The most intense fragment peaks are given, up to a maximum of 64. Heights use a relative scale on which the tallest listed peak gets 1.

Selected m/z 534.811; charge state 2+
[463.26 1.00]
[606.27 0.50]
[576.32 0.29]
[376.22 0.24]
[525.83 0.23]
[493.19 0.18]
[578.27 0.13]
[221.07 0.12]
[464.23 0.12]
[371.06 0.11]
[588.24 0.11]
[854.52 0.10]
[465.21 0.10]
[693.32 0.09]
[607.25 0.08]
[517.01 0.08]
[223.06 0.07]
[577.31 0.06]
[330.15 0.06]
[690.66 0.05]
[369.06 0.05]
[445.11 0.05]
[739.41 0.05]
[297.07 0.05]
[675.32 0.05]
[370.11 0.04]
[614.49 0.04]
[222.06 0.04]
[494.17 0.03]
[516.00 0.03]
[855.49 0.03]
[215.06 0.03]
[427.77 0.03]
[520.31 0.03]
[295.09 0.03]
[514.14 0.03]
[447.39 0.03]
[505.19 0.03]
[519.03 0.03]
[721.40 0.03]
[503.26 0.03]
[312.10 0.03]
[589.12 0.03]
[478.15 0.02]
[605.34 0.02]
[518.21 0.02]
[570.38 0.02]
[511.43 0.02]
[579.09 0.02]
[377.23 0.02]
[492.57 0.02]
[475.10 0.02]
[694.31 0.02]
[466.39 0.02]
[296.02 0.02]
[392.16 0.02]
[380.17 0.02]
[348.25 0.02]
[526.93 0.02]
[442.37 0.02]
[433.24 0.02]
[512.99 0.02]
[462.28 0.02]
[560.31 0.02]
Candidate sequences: {"LTDYISK[TMT6plex]": "high"}
Modifications: a TMT 6/10/11-plex tag on K7 | Elemental formula: C46[13C]4H82N9[15N]O15 | Monoisotopic mass: 1067.6066 Da | Explained intensity: 71% | Backbone bonds with an ion: 5 of 6 | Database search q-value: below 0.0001 | Protein: PRA1 family protein 3 (ARL6IP5, O75915) | Protein positions: 179-185 | Organism: Homo sapiens | Observed mass: 1067.607 Da
Explained peaks: y2 at 463.26; b5 at 606.27; y3 at 576.32; y1 at 376.22; precursor-H2O++ at 525.83; b4 at 493.19; a5 at 578.27; y2 13C at 464.23; b5-H2O at 588.24; y5 at 854.52; b6 at 693.32; b5 13C at 607.25; y3 13C at 577.31; b3 at 330.15; y4 at 739.41; b6-H2O at 675.32; b4 13C at 494.17; y5 13C at 855.49; b2 at 215.06; y4-H2O at 721.40; b3-H2O at 312.10; b5-H2O 13C at 589.12; y1 13C at 377.23; b4-H2O at 475.10; b6 13C at 694.31

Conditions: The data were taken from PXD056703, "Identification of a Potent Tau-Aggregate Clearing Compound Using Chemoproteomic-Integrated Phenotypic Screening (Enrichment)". Sample origin: Homo sapiens. Sample conditions: strain: SH-SY5Y; material: cell lysate; extract: streptavidin enrichment of probe-labelled proteins. The digest was prepared with trypsin. Data were collected with CID fragmentation on Orbitrap Fusion Lumos. Low-resolution MS/MS; allow 0.5 m/z on fragment masses.